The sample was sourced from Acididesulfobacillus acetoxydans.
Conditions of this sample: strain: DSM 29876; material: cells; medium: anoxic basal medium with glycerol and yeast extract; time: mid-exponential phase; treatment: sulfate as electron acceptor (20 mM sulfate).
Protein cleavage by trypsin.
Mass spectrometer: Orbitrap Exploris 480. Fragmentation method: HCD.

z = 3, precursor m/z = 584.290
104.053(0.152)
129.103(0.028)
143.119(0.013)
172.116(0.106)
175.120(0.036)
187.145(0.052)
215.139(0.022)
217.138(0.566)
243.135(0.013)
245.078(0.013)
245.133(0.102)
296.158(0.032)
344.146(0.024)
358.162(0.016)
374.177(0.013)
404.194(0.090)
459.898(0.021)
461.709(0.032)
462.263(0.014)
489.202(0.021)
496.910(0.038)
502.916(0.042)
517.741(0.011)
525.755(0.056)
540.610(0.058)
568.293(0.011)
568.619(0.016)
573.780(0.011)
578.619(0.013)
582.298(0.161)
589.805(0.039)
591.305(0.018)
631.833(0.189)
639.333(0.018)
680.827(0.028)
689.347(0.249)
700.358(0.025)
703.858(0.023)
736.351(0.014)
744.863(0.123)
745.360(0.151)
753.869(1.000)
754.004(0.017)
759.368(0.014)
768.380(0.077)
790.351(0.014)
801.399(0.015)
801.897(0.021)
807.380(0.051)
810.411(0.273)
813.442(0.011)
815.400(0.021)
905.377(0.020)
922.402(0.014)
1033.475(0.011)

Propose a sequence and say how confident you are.
MIEDVLKDSEERMR [high, 99%]

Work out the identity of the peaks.
immonium M (104.053); y1 (175.120); int IE-CO (215.139); a2 (217.138); int IE (243.135); int ED (245.078); b2 (245.133); y4^2 (296.158); int EDV (344.146); int IED (358.162); b3 (374.177); y6^2 (404.194); y11^3 (459.898); y7^2 (461.709); y3 (462.263); b4 (489.202); y12^3 (502.916); y8^2 (525.755); y13^3 (540.610); y9-NH3^2 (573.780); prec-NH3^3 (578.619); y9^2 (582.298); y4 (591.305); y10^2 (631.833); y11-NH3^2 (680.827); y11^2 (689.347); y12-H2O^2 (744.863); y12-NH3^2 (745.360); y12^2 (753.869); y6-NH3 (790.351); y13-H2O^2 (801.399); y13-NH3^2 (801.897); y6 (807.380); y13^2 (810.411); y7-NH3 (905.377); y7 (922.402); y8-NH3 (1033.475)